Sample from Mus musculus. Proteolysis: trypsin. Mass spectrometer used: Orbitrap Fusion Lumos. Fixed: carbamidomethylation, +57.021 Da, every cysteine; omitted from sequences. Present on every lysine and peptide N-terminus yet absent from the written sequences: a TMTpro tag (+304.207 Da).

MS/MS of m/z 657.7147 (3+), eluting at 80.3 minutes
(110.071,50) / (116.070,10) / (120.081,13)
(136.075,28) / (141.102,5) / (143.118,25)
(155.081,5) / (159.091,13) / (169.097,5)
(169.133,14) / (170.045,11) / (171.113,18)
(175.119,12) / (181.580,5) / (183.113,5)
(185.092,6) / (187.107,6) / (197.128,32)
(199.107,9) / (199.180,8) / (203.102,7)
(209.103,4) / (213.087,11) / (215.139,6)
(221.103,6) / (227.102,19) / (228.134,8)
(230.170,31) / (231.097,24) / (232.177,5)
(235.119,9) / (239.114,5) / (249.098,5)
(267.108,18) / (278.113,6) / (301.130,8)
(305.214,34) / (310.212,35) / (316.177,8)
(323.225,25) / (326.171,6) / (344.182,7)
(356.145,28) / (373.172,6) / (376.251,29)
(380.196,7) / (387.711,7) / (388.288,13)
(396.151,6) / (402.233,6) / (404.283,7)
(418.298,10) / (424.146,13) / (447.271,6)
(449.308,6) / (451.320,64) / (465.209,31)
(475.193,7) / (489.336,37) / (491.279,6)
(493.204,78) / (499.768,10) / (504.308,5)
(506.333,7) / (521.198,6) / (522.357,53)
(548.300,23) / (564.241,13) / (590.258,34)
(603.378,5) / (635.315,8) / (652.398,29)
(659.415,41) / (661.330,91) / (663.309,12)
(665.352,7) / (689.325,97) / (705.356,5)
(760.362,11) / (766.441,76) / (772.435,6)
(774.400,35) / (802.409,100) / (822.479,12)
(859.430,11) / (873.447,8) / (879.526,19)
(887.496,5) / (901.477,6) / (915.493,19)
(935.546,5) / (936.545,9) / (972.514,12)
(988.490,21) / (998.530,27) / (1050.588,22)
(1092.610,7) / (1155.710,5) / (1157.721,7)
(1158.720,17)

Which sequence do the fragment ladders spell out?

Since the precursor at m/z 657.7147 has charge 3+, its neutral mass is 1970.122 Da.

y series, read from the C-terminus, beginning at water plus a proton (19.018):
y1 451.320: +432.302 = K(+304.21)
y2 522.357: +71.037 = A
y3 659.415: +137.058 = H
y4 822.479: +163.064 = Y
y(n) 1092.610: +270.131 = possibly N + R
From the end of the y ladder to the whole peptide (MH+): 878.52 = a gap (residues unknown)

b-ion series, N-terminus onward, starting at 1.007 (a proton):
b1 376.251: +375.244 = A with the terminal +304.21
b2 489.336: +113.085 = L/I
b3 652.398: +163.062 = Y
b4 766.441: +114.043 = N
b5 879.526: +113.085 = L/I
b6 936.545: +57.019 = G
b7 1050.588: +114.043 = N

From b 1050.588, y 822.479 and the neutral mass: 99.07 = V

The peptide that matches is ALYNLGNVYHAK, with a calculated mass of 1970.123 Da. Caveat: nothing in these steps tells L from I.

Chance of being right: 85%
Other possibilities: ALYNIGNVYHAK [10%]
Matched peaks (best match):
- 110.071: H immonium
- 136.075: Y immonium
- 305.214: whole tag
- 376.251: b1
- 451.320: y1
- 489.336: b2
- 522.357: y2
- 652.398: b3
- 659.415: y3
- 766.441: b4
- 822.479: y4
- 879.526: b5
- 936.545: b6
- 1050.588: b7
- 1092.610: y7